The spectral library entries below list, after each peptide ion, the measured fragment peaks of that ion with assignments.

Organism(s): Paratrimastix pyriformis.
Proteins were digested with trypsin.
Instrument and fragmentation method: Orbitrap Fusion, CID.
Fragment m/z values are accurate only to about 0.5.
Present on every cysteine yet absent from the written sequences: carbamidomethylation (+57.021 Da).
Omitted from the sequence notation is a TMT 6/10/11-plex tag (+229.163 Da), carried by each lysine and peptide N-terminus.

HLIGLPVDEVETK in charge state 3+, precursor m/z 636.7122
344.39   46, 376.32   287 <y(1)>, 382.33   57 <b(5)++>, 441.25   74, 466.34   65 <y(6)-H2O++>, 477.36   468 <y(2)>,
478.46   51 <y(2) isotope>, 480.35   140 <b(2) or b(7)++>, 537.89   261 <b(8)++>, 540.20   64, 564.45   108 <y(8)-H2O++>, 573.32   310 <y(8)++>,
586.97   42, 588.46   194 <y(3)-H2O>, 593.45   99 <b(3)>, 602.29   1000 <b(9)++>, 603.22   108, 605.32   52,
606.34   791 <y(3)>, 607.44   90 <y(3) isotope>, 610.07   42, 615.68   49, 620.66   39, 624.74   181,
627.66   48, 650.46   45 <b(4)>, 651.96   482 <b(10)++>, 669.22   38, 673.33   47, 702.36   39,
705.60   201 <y(4)>, 716.51   828 <b(11)++>, 757.84   208 <b(12)-H2O++>, 762.03   35, 763.64   542 <b(5)>, 766.92   365 <b(12)++>,
834.46   63 <y(5)>, 949.65   92 <y(6)>, 959.73   54 <b(7)>, 1145.73   37 <y(8)>
Certainty: secure, 99%